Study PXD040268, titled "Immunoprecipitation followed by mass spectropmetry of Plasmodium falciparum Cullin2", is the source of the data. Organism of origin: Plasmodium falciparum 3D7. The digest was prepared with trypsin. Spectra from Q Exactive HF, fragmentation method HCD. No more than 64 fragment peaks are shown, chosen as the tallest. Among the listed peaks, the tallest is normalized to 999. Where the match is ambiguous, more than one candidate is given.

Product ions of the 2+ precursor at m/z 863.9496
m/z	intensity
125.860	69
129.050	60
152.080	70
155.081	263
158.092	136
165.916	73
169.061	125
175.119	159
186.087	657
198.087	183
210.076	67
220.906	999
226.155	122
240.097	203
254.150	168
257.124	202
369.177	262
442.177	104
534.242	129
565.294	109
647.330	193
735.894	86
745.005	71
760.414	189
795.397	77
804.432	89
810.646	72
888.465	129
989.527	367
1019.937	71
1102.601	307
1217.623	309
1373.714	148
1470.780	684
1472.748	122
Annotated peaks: 155.08 (internal PG) | 158.09 (a(2)) | 169.06 (b(2)-NH3) | 175.12 (y(1)) | 186.09 (b(2)) | 240.10 (b(3)-NH3) | 254.15 (internal PGV) | 257.12 (b(3)) | 369.18 (internal PGVD) | 534.24 (y(4)) | 647.33 (y(5)) | 735.89 (y(13)++) | 760.41 (y(6)) | 888.47 (y(7)) | 989.53 (y(8)) | 1102.60 (y(9)) | 1217.62 (y(10)) | 1373.71 (y(12)) | 1470.78 (y(13))
Proposed sequence: NAAPGVDLTQLLNNMR (0.99)
Formula: C72H123N23O24S
Monoisotopic mass: 1725.8832 Da
Precursor mass error: +0.8 ppm
Share of listed intensity explained: 67%
Cleavages seen: 11 of 15
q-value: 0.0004
Protein: Keratin, type I cytoskeletal 10 (KRT10, P13645)
Species: Homo sapiens
Order not shown by the fragments: N1-A2, G5-V6, N13-M15